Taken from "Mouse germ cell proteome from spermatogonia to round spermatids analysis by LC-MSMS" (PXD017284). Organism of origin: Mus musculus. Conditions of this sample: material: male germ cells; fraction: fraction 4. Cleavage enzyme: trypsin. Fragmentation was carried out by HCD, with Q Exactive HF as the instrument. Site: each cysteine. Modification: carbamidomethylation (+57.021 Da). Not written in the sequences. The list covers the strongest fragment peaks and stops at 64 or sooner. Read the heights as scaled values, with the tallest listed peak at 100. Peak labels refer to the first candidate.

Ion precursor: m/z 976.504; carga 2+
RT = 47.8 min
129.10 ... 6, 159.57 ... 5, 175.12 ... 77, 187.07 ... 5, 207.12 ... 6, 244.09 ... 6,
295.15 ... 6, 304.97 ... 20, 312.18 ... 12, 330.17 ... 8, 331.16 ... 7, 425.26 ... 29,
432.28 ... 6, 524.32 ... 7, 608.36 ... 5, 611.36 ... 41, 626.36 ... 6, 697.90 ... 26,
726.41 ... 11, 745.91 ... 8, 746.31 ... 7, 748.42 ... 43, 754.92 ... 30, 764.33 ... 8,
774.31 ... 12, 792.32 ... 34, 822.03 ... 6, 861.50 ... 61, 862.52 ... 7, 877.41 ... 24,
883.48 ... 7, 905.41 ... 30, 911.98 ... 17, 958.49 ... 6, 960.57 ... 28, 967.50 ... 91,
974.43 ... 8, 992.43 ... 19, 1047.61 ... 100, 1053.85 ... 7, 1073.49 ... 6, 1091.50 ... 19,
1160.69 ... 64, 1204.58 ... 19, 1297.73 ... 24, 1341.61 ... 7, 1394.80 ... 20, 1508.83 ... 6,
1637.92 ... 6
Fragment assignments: 175.12 [y1], 312.18 [y2], 425.26 [y3], 524.32 [y4], 611.36 [y5], 748.42 [y6], 861.50 [y7], 960.57 [y8], 1047.61 [y9], 1160.69 [y10], 1297.73 [y11], 1394.80 [y12], 697.90 [y12++], 726.41 [y13++], 1508.83 [y14], 754.92 [y14++], 883.48 [y17++], 911.98 [y18++], 187.07 [b2], 244.09 [b3], 792.32 [b9], 905.41 [b10], 992.43 [b11], 1091.50 [b12], 1204.58 [b13], 295.15 [y2-NH3], 745.91 [y14-H2O++], 774.31 [b9-H2O], 974.43 [b11-H2O], 1073.49 [b12-H2O], 764.33 [a9], 877.41 [a10], 967.50 [precursor-H2O++]
Match: EGGAEGGPHLSVLHSVLHR
Reliability: confident, 99%
Mods: none | Chemical formula: C84H134N28O26 | Share of listed intensity explained: 89% | Bond coverage: 17 of 18 | Neutral mass: 1950.993 Da